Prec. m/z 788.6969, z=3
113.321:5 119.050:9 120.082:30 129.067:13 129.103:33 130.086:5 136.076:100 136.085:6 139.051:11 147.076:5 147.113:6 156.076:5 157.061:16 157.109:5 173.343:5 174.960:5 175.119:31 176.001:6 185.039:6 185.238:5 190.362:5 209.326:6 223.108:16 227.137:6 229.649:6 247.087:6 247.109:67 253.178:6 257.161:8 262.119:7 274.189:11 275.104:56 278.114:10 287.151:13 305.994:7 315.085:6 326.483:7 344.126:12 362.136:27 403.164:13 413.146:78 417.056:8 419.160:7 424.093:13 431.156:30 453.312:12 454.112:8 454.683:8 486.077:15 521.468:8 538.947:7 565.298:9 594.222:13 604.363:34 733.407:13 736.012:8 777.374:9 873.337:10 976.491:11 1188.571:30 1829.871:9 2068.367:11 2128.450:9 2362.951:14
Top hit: [Gln->pyro-Glu]-QYSSYNFFRPDNEEAMKVR (secure)
Mods: cyclisation to pyroglutamate on the N-terminus
Elemental formula: C105H150N28O33S
Cleavages seen: 9 of 18
From protein: 6-phosphofructo-2-kinase/fructose-2,6-bisphosphatase 3 (PFKFB3, Q16875)
Protein positions: 81-99
Taxon: Homo sapiens
Peak identities: imm. F at 120.082, imm. Y at 136.076, y1-H2O at 157.109, y1 at 175.119, a2 at 247.109, y2-NH3 at 257.161, internal NF at 262.119, y2 at 274.189, b2 at 275.104, internal YN at 278.114, b3-H2O at 344.126, b3 at 362.136, b4-H2O at 431.156, b5-H2O at 594.222, y5 at 604.363, y6 at 733.407, b7 at 873.337, y8 at 976.491, y10 at 1188.571

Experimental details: The sample is from Homo sapiens. Proteins were proteolysed with trypsin. For these spectra the fragmentation method was HCD.